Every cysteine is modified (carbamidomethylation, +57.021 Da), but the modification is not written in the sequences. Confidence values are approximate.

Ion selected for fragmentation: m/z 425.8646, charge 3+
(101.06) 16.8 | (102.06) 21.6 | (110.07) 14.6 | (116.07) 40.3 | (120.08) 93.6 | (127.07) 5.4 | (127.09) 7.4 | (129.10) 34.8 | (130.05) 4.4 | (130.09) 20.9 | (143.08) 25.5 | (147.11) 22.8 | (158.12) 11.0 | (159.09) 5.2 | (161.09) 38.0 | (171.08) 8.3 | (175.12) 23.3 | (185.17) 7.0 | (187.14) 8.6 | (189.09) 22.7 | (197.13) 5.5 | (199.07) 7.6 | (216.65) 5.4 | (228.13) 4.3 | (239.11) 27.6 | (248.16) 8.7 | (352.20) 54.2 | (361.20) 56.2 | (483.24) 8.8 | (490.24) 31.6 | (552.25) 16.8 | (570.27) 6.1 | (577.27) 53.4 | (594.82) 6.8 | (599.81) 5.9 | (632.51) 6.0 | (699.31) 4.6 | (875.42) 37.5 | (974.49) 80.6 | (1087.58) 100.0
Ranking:
  THLMSESEWR - very strong
PTMs: none; Molecular formula: C54H82N16O18S; Mass error: +0.5 ppm; Bond coverage: 8 of 9; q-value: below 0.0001; Source protein: Cyclin-dependent kinases regulatory subunit 1 (CKS1B, P61024); Protein positions: 35-44; Taxon: Homo sapiens
Fragment assignments:
- imm(E), 102.06
- imm(H), 110.07
- imm(W), 159.09
- y1, 175.12
- b2, 239.11
- b3, 352.20
- y2, 361.20
- b4, 483.24
- y3, 490.24
- b5-H2O, 552.25
- b5, 570.27
- y4, 577.27
- b6, 699.31

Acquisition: The sample comes from Homo sapiens. Sample conditions: strain: HEK293; material: nuclear extract; extract: biotinylated RNA oligonucleotide pull-down. Proteins were subjected to digestion with trypsin. Measured on Q Exactive. Fragment m/z values are singly charged equivalents where a charge could be assigned, and as recorded otherwise.